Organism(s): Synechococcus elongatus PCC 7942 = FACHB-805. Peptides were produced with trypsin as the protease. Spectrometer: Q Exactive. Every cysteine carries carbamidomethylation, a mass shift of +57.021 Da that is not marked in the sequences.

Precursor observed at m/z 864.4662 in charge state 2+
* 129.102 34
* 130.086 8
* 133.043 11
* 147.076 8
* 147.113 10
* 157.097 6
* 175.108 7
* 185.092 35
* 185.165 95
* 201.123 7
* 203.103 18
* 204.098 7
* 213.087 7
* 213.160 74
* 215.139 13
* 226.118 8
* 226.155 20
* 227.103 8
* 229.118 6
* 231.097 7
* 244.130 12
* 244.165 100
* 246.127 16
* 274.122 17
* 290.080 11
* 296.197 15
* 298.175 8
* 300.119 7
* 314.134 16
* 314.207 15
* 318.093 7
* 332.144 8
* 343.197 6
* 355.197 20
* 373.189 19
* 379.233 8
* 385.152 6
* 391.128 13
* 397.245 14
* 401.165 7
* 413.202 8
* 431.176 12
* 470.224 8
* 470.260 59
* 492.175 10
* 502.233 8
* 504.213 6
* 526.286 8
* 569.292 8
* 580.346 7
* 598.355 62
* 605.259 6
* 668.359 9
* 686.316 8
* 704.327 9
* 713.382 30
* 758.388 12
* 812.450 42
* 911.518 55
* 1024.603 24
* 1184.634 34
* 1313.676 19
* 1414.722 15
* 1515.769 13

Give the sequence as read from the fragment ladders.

For the precursor at m/z 864.4662 in charge state 2+, the neutral mass is 1726.918 Da.

The y ladder begins at 19.018 (water plus a proton) and is read from the C-terminus:
y1 147.113: +128.095 = K
y2 244.165: +97.052 = P
y4 470.260: +226.095 = a gap that could be E + P
y5 598.355: +128.095 = K
y6 713.382: +115.027 = D
y7 812.450: +99.068 = V
y8 911.518: +99.068 = V
y9 1024.603: +113.085 = L/I
y10 1184.634: +160.031 = C(+57.02)
y11 1313.676: +129.042 = E
y12 1414.722: +101.046 = T
y13 1515.769: +101.047 = T
Step from the last y ion to MH+: 212.16 = a gap that could be L/I + V

b ladder, starting at 1.007 for a proton, read from the N-terminus:
b2 213.160: +212.153 = a gap that could be L/I + V
b3 314.207: +101.047 = T
b 704.327: +390.120 = residues left unassigned

Reading, N- to C-terminus: <gap 212.153>TTECLVVDK<gap 226.095>PK (unresolved stretches are given as masses). Mass does not tell L from I, so L stands for either.

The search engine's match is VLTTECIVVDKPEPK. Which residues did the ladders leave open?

VL accounts for the 212.153 gap (calc. 212.152).
PE accounts for the 226.095 gap (calc. 226.095).
The whole peptide comes to 1726.918 Da, against 1726.918 measured.

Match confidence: very high, 99%
Ions assigned: y1-H2O at 129.10, y1-NH3 at 130.09, imm(C(cam)) at 133.04, y1 at 147.11, internal TT-CO at 175.11, internal TT-H2O at 185.09, a2 at 185.17, internal TT at 203.10, internal TE-H2O at 213.09, b2 at 213.16, internal LT at 215.14, y2-H2O at 226.16, internal PE at 227.10, internal TE at 231.10, internal DK at 244.13, y2 at 244.17, internal CI-CO at 246.13, internal CI at 274.12, internal EC at 290.08, b3-H2O at 296.20, internal TTE-H2O at 314.13, b3 at 314.21, internal TTE at 332.14, internal VDK at 343.20, y3-H2O at 355.20, internal CIV at 373.19, internal TEC at 391.13, b4-H2O at 397.25, internal DKPE at 470.22, y4 at 470.26, internal TTEC at 492.18, internal ECIV at 502.23, internal TECI at 504.21, b5-H2O at 526.29, y5-H2O at 580.35, y5 at 598.36, b6-H2O at 686.32, b6 at 704.33, y6 at 713.38, y13^2 at 758.39, y7 at 812.45, y8 at 911.52, y9 at 1024.60, y10 at 1184.63, y11 at 1313.68, y12 at 1414.72, y13 at 1515.77